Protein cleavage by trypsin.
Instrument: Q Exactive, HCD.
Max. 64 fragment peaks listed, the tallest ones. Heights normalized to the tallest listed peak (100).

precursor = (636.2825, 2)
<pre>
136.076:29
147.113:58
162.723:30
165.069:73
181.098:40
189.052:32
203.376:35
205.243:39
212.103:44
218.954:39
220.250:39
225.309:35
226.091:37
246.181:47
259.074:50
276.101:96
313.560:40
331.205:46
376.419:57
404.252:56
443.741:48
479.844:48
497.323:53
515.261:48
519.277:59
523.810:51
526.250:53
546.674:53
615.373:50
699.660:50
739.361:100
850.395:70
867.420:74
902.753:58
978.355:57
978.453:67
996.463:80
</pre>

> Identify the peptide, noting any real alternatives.
1) M[Oxidation]QEQGYDASVK: almost certain

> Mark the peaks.
- imm(Y), 136.08
- y1+, 147.11
- b2-CH4SO+, 212.10
- y2+, 246.18
- b2-NH3+, 259.07
- b2+, 276.10
- y4+, 404.25
- y5+, 519.28
- y7+, 739.36
- y8-NH3+, 850.40
- y8+, 867.42
- y9-H2O+, 978.45
- y9+, 996.46

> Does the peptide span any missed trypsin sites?
No missed sites.

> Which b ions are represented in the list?
b2.